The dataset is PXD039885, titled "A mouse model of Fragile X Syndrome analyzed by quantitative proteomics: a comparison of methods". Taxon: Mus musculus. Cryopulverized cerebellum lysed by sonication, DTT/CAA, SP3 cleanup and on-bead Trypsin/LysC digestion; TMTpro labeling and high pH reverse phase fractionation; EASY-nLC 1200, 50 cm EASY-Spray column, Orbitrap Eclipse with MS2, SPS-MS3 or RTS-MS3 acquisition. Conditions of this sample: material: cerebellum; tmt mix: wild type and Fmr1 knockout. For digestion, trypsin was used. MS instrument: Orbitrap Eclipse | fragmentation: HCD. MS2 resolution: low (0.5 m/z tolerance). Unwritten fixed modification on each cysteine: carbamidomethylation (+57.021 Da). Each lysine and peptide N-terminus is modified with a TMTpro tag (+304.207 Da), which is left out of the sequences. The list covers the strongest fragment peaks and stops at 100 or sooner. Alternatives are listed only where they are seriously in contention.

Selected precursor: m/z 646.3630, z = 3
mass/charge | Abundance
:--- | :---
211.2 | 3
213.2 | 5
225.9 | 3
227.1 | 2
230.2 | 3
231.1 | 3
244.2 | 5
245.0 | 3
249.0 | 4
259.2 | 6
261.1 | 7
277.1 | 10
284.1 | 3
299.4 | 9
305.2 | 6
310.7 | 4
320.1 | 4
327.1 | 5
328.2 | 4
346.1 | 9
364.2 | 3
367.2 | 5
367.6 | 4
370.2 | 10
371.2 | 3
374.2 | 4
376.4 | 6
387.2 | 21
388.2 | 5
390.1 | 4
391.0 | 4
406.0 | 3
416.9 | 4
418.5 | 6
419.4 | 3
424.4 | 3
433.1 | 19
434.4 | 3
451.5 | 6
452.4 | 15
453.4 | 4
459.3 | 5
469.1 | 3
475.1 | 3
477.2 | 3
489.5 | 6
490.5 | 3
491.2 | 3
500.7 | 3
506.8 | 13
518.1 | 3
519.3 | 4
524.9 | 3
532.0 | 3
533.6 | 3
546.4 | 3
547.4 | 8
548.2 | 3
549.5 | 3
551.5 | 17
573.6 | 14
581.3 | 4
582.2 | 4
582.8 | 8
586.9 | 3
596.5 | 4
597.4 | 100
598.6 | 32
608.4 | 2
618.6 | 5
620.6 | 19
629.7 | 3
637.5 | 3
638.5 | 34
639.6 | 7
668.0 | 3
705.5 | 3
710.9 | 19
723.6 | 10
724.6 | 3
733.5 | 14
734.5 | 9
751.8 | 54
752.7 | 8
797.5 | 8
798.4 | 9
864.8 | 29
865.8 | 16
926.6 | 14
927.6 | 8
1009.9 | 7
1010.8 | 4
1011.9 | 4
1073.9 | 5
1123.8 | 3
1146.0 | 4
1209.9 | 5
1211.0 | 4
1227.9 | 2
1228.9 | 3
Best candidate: FVSILM[+15.9949]ESIPLPDR (high)
Mods: oxidation on M6; Theoretical neutral mass: 1936.0664 Da; Precursor error: +0.4 ppm; Share of listed intensity explained: 53%; Backbone bonds with an ion: 10 of 13; Protein: Purine nucleoside phosphorylase (Pnp, P23492); Measured neutral mass: 1936.067 Da
Peak assignments:
- 299.4: y5++
- 387.2: y3
- 388.2: y3 isotope
- 424.4: a1
- 433.1: b5++
- 452.4: b1
- 453.4: b1 isotope
- 551.5: b2
- 597.4: y5
- 598.6: y5 isotope
- 638.5: b3
- 639.6: b3 isotope
- 723.6: a4
- 733.5: b4-H2O
- 751.8: b4
- 752.7: b4 isotope
- 797.5: y7
- 864.8: b5
- 865.8: b5 isotope
- 926.6: y8
- 927.6: y8 isotope
- 1227.9: b8